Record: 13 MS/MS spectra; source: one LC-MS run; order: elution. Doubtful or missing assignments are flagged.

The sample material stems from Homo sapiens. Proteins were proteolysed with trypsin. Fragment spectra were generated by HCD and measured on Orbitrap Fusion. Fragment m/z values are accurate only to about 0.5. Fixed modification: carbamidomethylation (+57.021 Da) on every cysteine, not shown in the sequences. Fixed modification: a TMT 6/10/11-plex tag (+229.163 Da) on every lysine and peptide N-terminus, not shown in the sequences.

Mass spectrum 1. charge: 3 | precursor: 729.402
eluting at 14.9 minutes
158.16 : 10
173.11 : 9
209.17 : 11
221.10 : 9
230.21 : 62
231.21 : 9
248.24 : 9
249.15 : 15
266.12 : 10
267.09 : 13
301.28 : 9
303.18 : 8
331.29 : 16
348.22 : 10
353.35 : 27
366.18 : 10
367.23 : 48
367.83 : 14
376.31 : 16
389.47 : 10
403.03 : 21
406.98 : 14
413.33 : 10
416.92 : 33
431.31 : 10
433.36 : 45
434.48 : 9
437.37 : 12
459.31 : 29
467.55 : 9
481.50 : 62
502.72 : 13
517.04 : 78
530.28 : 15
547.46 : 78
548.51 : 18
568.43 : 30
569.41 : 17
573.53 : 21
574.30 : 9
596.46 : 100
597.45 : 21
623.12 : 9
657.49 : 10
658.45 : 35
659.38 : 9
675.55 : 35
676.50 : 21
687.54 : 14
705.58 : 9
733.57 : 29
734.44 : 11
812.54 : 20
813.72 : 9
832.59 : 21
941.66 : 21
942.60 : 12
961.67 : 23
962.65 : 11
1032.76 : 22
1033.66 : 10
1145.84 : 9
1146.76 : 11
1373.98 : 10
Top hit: TQHHVEALVEHQNGK as its M+1 isotope, 0.99
Identified fragments: b2^2 at 230.21; b1 at 331.29; b4^2 at 367.23; y1 at 376.31; y5^2 at 406.98; b5^2 at 416.92; a2 at 431.31; y2 at 433.36; y2 isotope at 434.48; b2 at 459.31; b6^2 at 481.50; b7^2 at 517.04; y3 at 547.46; y3 isotope at 548.51; a3 at 568.43; b8^2 at 573.53; b3 at 596.46; b3 isotope at 597.45; b9^2 at 623.12; y4-H2O at 657.49; y4-NH3 at 658.45; y4-NH3 isotope at 659.38; y4 at 675.55; b10^2 at 687.54; b4 at 733.57; b4 isotope at 734.44; y5 at 812.54; y5 isotope at 813.72; b5 at 832.59; y6 at 941.66; y6 isotope at 942.60; b6 at 961.67; b6 isotope at 962.65; b7 at 1032.76; b7 isotope at 1033.66; b8 at 1145.84; b10 at 1373.98

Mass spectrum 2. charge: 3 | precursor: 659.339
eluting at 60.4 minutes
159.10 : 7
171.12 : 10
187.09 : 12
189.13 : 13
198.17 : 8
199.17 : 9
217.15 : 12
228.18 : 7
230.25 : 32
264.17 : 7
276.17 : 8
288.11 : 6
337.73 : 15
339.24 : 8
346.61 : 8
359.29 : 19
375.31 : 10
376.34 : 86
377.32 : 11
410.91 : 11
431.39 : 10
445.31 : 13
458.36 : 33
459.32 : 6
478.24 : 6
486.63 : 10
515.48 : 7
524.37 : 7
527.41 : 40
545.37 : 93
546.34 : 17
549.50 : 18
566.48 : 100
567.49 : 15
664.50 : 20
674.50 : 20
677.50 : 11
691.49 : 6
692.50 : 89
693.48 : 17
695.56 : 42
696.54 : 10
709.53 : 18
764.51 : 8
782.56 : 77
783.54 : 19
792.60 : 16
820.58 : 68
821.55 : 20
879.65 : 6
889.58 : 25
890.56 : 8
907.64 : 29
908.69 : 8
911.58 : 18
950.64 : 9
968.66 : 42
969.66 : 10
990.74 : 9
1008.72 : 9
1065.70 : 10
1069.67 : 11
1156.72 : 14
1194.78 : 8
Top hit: EVSFQSTGESEW[Trp->Kynurenin]K, 0.90
Identified fragments: b1 at 359.29; y1 at 376.34; y1 isotope at 377.32; b6-H2O^2 at 445.31; b2 at 458.36; b2 isotope at 459.32; b8-H2O^2 at 524.37; b3-H2O at 527.41; b3 at 545.37; b3 isotope at 546.34; y2-NH3 at 549.50; y2 at 566.48; y2 isotope at 567.49; a4 at 664.50; b4-H2O at 674.50; y3-H2O at 677.50; b4 at 692.50; b4 isotope at 693.48; y3 at 695.56; y3 isotope at 696.54; y4-H2O at 764.51; y4 at 782.56; y4 isotope at 783.54; b5 at 820.58; b5 isotope at 821.55; b6-H2O at 889.58; b6 at 907.64; b6 isotope at 908.69; y5 at 911.58; y6-H2O at 950.64; y6 at 968.66; y6 isotope at 969.66; b7 at 1008.72; b8 at 1065.70; y7 at 1069.67; y8 at 1156.72; b9 at 1194.78

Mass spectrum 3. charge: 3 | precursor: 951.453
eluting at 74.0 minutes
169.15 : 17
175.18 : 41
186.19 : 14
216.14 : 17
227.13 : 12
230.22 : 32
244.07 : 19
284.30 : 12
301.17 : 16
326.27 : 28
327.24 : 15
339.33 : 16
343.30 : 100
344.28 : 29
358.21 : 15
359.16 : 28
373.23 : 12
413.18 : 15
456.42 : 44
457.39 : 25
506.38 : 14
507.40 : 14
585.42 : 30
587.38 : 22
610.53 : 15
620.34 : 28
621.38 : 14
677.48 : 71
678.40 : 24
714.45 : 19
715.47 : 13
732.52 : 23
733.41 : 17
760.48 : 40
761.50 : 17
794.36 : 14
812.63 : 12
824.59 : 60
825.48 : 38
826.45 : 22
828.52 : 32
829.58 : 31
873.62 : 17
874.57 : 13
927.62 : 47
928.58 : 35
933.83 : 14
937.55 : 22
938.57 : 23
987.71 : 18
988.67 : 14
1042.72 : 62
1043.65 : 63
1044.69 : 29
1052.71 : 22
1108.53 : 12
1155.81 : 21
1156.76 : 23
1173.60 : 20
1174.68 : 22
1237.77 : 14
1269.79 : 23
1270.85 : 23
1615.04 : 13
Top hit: EFNGM[Oxidation]INGETNENIDVNEELPAR as its M+2 isotope, 0.85; else EFNGM[Oxidation]INGETNENIDVN[Deamidated]EELPAR as its M+1 isotope, 0.05
The extra dalton could be deamidation or an isotope peak.
Identified fragments under the best match: y1 at 175.18; y3-NH3 at 326.27; b4^2 at 339.33; y3 at 343.30; y4 at 456.42; b2 at 506.38; y5 at 585.42; b3 at 620.34; b3 isotope at 621.38; b4 at 677.48; b4 isotope at 678.40; y6 at 714.45; b5 at 824.59; b5 isotope at 825.48; y7 at 828.52; y8 at 927.62; y8 isotope at 928.58; b6 at 937.55; y9 at 1042.72; b8 at 1108.53; y10 at 1155.81; b9 or y22-H2O^2 at 1237.77; y11 at 1269.79; y11 isotope at 1270.85

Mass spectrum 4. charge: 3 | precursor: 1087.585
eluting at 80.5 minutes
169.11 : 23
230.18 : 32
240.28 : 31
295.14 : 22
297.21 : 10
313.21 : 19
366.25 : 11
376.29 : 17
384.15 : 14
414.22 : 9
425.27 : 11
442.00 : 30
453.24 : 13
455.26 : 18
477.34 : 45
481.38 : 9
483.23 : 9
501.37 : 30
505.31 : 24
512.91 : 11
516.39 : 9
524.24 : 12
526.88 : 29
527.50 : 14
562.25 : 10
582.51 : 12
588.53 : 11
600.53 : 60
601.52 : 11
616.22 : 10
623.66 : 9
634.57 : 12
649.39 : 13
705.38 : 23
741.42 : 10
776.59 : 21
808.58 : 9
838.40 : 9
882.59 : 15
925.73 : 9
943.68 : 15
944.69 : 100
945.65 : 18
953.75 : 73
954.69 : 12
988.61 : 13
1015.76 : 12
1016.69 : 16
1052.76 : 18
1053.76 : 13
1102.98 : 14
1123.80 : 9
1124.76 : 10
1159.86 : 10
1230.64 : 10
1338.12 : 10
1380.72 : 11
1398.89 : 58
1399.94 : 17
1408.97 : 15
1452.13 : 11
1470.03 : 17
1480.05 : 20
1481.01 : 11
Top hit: LASVPAGGAVAVS[Formyl]AAPGSAAPAAGSAPAAAEEK, 0.55; else LASVPAGGAVAVSAAPGS[Formyl]AAPAAGSAPAAAEEK, 0.25; else anything else, 0.20
The peaks do not settle the modification site.
Identified fragments under the best match: y1 at 376.29; b9^2 at 477.34; b3 at 501.37; y2 at 505.31; b4-H2O at 582.51; b4 at 600.53; b4 isotope at 601.52; y3 at 634.57; y5 at 776.59; b17-H2O^2 or b7-NH3 at 808.58; b8 at 882.59; a9 at 925.73; y7 at 944.69; y7 isotope at 945.65; b9 at 953.75; b9 isotope at 954.69; y8 at 1015.76; b10 at 1052.76; b10 isotope at 1053.76; b11 or b25^2 at 1123.80; y10 at 1159.86; y11 at 1230.64; y30^2 or y13-H2O at 1380.72; y13 at 1398.89; y13 isotope at 1399.94; b14 at 1408.97; y14 at 1470.03; b15 at 1480.05; b15 isotope at 1481.01

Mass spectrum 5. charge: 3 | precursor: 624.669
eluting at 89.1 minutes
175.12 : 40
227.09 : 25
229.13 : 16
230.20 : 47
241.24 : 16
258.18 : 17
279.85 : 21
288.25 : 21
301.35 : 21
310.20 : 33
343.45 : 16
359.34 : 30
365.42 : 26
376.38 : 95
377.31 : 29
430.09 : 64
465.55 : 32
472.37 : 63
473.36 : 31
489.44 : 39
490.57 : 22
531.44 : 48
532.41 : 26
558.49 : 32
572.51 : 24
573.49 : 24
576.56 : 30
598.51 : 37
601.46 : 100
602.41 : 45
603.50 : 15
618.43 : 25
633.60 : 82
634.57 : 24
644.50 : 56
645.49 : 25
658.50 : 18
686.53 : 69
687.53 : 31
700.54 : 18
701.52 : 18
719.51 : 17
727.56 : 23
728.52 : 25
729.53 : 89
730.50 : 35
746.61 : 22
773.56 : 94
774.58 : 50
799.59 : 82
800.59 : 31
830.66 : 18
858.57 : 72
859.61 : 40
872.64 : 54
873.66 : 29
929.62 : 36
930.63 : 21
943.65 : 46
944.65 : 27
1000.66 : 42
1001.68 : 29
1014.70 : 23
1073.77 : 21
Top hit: EIEQEAAVELS[Formyl]QLR, 0.90
Identified fragments: y1 at 175.12; y2 at 288.25; b1 at 359.34; y8^2 or b2 at 472.37; y4 at 531.44; y10^2 at 572.51; a3 at 573.49; b3 at 601.46; b3 isotope at 602.41; y5 at 644.50; y5 isotope at 645.49; b4 at 729.53; b4 isotope at 730.50; y6 at 773.56; y6 isotope at 774.58; b5 at 858.57; b5 isotope at 859.61; y7 at 872.64; y7 isotope at 873.66; b6 at 929.62; b6 isotope at 930.63; y8 at 943.65; y8 isotope at 944.65; b7 at 1000.66; b7 isotope at 1001.68; y9 at 1014.70

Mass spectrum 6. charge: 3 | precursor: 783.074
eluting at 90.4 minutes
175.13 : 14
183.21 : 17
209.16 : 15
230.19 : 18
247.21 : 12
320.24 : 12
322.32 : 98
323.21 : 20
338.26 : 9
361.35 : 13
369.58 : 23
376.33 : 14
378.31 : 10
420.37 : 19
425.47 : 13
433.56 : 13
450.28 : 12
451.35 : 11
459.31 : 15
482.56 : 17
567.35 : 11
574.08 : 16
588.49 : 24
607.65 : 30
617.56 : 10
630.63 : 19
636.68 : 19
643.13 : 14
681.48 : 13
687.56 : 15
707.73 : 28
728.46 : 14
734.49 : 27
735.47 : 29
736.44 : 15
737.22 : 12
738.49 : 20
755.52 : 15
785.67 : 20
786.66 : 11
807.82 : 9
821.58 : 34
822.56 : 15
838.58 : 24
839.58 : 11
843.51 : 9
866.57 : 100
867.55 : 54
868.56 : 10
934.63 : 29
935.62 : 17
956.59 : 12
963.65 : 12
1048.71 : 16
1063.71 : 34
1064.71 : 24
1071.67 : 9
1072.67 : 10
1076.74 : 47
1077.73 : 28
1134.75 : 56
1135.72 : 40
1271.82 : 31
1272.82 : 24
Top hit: W[Trp->Kynurenin]FNGQPIHAELSPVTDFR, 0.90
Identified fragments: y1 at 175.13; y2 at 322.32; b1 at 420.37; b2 at 567.35; b8^2 at 607.65; y11^2 at 636.68; b9^2 at 643.13; b3 at 681.48; b10^2 at 707.73; y6 at 734.49; b4 at 738.49; b12^2 at 807.82; y7 at 821.58; y7 isotope at 822.56; a5 at 838.58; b5 at 866.57; b5 isotope at 867.55; y8 at 934.63; b6 at 963.65; a7 at 1048.71; y9 at 1063.71; y9 isotope at 1064.71; b7 at 1076.74; b7 isotope at 1077.73; y10 at 1134.75; y10 isotope at 1135.72; y11 at 1271.82; y11 isotope at 1272.82

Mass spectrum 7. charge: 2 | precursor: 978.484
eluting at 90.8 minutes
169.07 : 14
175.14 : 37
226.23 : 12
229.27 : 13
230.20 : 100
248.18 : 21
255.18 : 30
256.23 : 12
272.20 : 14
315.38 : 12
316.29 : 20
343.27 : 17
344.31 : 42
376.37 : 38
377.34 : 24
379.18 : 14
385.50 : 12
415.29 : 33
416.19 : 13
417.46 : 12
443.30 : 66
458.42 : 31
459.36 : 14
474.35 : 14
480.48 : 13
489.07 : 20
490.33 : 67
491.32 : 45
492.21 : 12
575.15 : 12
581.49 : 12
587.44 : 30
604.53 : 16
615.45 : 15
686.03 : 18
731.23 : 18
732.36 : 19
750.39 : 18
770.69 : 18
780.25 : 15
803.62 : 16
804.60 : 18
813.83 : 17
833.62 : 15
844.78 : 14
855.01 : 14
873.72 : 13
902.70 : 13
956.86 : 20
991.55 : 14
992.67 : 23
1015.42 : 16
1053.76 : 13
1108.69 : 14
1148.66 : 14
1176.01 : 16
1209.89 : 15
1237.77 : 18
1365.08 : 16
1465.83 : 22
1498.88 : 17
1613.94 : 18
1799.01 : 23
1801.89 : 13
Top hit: LDEYTQEEIDAFPR as its M+1 isotope, 0.99
Identified fragments: y1 at 175.14; y2-NH3 at 255.18; y2 at 272.20; a1 at 315.38; b1 at 343.27; y7-H2O^2 at 415.29; b2 at 458.42; y8^2 at 489.07; y4 at 490.33; b3 at 587.44; b4 at 750.39; b5-H2O at 833.62; b7 at 1108.69; b8 at 1237.77; b10 at 1465.83

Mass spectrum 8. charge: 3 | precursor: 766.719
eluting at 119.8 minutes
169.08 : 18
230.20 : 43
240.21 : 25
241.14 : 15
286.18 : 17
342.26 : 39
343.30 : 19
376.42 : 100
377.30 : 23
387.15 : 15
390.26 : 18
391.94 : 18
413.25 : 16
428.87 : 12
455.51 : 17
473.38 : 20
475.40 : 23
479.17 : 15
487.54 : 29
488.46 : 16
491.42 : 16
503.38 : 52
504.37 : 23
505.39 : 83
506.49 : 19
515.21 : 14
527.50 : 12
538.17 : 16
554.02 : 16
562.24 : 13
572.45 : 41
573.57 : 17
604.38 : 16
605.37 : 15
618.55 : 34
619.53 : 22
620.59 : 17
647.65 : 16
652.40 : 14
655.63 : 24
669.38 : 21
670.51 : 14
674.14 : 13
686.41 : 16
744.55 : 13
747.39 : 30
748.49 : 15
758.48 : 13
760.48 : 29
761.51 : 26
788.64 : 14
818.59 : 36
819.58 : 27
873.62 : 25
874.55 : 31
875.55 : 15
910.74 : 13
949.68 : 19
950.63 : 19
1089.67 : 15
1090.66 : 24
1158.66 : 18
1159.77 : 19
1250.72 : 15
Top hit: CIPCITDCVMAEIEK as its M+1 isotope, 0.99
Identified fragments: y1 at 376.42; y1 isotope at 377.30; b1 at 390.26; a2 or y6^2 at 475.40; b2 at 503.38; b2 isotope at 504.37; y2 at 505.39; y2 isotope at 506.49; a3 at 572.45; y3 at 618.55; y4 at 747.39; y4 isotope at 748.49; b4 at 760.48; y5 at 818.59; b5 at 873.62; y6 at 949.68; b7 at 1089.67

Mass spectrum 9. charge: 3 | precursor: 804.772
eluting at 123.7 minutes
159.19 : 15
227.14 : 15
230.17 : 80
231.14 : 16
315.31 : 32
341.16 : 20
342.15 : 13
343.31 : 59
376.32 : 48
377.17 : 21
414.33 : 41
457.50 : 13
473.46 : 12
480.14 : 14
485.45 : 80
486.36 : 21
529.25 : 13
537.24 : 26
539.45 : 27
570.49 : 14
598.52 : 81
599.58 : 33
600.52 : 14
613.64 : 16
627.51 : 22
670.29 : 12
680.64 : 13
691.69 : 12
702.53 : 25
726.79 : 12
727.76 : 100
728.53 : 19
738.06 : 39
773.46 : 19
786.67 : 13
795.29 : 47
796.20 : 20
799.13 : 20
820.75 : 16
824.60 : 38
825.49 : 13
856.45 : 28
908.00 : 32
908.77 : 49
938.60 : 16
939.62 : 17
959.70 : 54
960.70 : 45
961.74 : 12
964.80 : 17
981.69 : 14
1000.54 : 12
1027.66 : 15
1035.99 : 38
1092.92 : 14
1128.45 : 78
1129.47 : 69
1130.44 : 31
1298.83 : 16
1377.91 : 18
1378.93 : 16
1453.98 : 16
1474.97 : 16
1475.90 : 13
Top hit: LAALPENPPAIDWAYYK and a sodium ion in place of a proton (+21.982 Da), position not fixed by the fragments, 0.90
Identified fragments: Imm-W at 159.19; a1 at 315.31; b1 at 343.31; y1 at 376.32; b2 at 414.33; a3 at 457.50; b3 at 485.45; b3 isotope at 486.36; y2 at 539.45; a4 at 570.49; b4 at 598.52; b4 isotope at 599.58; y9-H2O^2 at 680.64; y3 at 702.53; b12^2 at 727.76; y10^2 at 738.06; y4 at 773.46; y11^2 at 795.29; precursor-H2O^3 at 799.13; b13^2 at 820.75; b6 at 824.60; b6 isotope at 825.49; b14^2 at 856.45; y13^2 at 908.00; b7 at 938.60; y5 at 959.70; y14^2 at 964.80; y16^2 at 1035.99; b11-H2O at 1298.83; y9 at 1377.91; y9 isotope at 1378.93; b12 at 1453.98; y10 at 1474.97; y10 isotope at 1475.90

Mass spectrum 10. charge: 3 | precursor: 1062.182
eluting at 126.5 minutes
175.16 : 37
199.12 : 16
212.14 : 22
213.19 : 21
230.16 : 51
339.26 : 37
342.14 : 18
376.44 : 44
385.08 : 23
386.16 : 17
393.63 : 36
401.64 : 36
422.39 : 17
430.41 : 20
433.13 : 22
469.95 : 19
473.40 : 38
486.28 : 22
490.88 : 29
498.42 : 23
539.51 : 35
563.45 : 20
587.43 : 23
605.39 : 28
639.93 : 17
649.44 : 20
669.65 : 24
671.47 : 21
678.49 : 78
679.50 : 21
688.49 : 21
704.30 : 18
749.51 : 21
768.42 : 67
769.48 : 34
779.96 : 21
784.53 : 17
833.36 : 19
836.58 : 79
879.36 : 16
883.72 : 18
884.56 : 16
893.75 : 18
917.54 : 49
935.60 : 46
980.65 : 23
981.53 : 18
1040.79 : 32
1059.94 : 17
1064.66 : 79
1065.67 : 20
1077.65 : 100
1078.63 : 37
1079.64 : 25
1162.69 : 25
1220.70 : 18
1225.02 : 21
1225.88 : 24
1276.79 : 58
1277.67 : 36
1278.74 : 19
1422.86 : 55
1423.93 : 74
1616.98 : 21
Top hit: YLGDASVEPDPLQM[Oxidation]PTFPPDYGFPER as its M+1 isotope, 0.99
Identified fragments: y1 at 175.16; y6^2 at 385.08; y8^2 at 490.88; y9^2 at 539.51; b3 at 563.45; y5-H2O at 587.43; y5 at 605.39; b4 at 678.49; b4 isotope at 679.50; b5 at 749.51; y6 at 768.42; y6 isotope at 769.48; b6 at 836.58; b7-H2O at 917.54; b7 at 935.60; y8 or b16^2 at 980.65; b8 at 1064.66; b8 isotope at 1065.67; y9 at 1077.65; y9 isotope at 1078.63; b10 at 1276.79; b10 isotope at 1277.67; y12 at 1422.86

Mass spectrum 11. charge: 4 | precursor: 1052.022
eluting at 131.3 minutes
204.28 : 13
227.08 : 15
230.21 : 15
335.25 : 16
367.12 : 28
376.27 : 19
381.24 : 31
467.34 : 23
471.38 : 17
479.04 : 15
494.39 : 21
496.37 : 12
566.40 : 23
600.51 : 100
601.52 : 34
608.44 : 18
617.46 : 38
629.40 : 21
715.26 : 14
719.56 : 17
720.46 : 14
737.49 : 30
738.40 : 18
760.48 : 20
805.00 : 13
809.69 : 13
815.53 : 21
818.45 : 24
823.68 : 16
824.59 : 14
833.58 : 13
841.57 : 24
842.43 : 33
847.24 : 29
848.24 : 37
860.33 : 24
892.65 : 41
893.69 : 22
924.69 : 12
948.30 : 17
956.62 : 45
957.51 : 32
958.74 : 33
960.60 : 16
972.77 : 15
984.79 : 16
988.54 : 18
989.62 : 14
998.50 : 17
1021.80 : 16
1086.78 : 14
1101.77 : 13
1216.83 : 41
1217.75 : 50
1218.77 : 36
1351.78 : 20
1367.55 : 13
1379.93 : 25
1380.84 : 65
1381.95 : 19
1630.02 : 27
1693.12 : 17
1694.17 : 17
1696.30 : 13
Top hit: GLAEPGSFLDYPSTEPQPGPELPPGDGALEPETPM[Oxidation]LPR as its M+1 isotope, 0.90
Identified fragments: b3 at 471.38; y8^2 at 479.04; b4 at 600.51; b4 isotope at 601.52; y5 at 629.40; b7 at 841.57; y16^2 at 847.24; y8 at 956.62; y8 isotope at 957.51; b8 at 988.54; b8 isotope at 989.62; b9 at 1101.77; b10 at 1216.83; b11 at 1379.93

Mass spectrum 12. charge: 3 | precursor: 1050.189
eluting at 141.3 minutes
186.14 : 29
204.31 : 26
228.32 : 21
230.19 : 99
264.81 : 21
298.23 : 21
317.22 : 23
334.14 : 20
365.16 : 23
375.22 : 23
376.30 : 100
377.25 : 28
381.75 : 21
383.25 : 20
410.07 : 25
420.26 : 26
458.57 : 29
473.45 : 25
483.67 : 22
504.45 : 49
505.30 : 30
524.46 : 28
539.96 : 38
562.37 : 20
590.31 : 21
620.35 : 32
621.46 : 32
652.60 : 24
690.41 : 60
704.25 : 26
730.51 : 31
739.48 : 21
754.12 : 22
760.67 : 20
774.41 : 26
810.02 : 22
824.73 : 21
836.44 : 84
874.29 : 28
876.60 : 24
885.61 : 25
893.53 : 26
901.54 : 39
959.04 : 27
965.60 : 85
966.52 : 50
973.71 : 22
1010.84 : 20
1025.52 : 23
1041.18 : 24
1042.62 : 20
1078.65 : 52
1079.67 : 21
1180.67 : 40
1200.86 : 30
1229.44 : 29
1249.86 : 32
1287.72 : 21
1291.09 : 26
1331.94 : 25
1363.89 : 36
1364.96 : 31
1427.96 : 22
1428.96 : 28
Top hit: FQDSEEITNIELADAFEQM[Oxidation]WQK as its M+2 isotope, 0.95; else FQDSEEITNIELADAFEQ[Deamidated]M[Oxidation]WQK as its M+1 isotope, 0.05
The extra dalton could be deamidation or an isotope peak.
Identified fragments under the best match: y1 at 376.30; y2 at 504.45; b7^2 at 539.96; b3 at 620.35; y7^2 at 621.46; y3 at 690.41; b5 at 836.44; y5 at 965.60; y5 isotope at 966.52; b7 at 1078.65; b7 isotope at 1079.67; b19^2 at 1229.44

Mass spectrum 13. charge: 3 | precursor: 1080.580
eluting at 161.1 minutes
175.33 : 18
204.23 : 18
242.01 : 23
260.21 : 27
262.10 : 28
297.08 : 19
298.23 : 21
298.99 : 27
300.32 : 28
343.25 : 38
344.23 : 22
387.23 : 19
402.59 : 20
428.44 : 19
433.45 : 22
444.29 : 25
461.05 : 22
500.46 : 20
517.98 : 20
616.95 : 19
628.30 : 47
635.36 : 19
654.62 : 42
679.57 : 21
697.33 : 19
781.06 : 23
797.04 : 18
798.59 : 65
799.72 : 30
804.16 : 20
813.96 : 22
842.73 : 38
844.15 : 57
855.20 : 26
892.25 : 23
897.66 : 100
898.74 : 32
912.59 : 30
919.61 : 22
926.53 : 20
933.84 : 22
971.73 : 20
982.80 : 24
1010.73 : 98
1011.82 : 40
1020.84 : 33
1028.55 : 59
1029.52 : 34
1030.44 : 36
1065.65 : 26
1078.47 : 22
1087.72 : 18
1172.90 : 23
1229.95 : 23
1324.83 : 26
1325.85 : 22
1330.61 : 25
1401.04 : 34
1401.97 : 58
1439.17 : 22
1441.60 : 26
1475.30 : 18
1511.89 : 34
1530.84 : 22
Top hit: DVPSLGVLQEGLLCQGDSLGEVQDLLVR as its M+1 isotope, 0.90
Identified fragments: y1 at 175.33; y3 at 387.23; b2 at 444.29; y4 at 500.46; b4 at 628.30; b6 at 798.59; b6 isotope at 799.72; y7 at 842.73; b7 at 897.66; b7 isotope at 898.74; y8 at 971.73; a8 at 982.80; b8 at 1010.73; b8 isotope at 1011.82; y9 at 1028.55; y9 isotope at 1029.52; b11 at 1324.83; b11 isotope at 1325.85; y13 at 1401.04